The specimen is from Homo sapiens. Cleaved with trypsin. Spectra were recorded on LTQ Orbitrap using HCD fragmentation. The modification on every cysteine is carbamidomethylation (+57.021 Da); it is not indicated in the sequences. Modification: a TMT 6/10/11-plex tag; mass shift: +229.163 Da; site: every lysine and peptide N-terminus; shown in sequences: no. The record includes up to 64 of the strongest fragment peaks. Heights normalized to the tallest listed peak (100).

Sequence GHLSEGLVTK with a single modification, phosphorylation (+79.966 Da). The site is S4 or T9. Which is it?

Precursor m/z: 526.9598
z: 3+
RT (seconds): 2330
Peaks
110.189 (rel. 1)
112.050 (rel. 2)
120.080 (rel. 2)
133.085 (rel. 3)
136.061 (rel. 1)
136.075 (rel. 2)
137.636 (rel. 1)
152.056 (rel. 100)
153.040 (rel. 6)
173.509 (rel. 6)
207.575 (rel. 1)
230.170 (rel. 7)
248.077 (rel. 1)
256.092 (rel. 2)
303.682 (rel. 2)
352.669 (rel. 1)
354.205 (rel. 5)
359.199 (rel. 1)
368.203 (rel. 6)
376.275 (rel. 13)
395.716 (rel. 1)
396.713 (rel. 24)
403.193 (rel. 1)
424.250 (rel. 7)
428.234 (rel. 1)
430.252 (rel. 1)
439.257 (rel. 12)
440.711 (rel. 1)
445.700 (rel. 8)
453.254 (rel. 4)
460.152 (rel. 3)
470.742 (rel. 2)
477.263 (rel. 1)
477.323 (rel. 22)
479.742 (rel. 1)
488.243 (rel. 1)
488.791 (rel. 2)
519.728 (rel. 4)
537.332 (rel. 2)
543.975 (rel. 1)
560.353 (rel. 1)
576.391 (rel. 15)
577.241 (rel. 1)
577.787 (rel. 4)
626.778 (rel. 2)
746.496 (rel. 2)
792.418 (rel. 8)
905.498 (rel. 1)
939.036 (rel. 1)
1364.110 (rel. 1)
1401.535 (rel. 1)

When tested against b6++ at 445.700, y2 at 477.323 and y3 at 576.391, the placement at S4 holds and the placement at T9 does not. The site of modification is S4; the peptide is GHLS(ph)EGLVTK.

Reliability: confident
Fragment matches: whole tag 230.170, b4-H3PO4++ 303.682, b4++ 352.669, b5-H3PO4++ 368.203, y1 376.275, b6-H3PO4++ 396.713, b2 424.250, b6++ 445.700, b7-H3PO4++ 453.254, y2 477.323, b3 537.332, y3 576.391, y5 746.496, b6-H3PO4 792.418, b7-H3PO4 905.498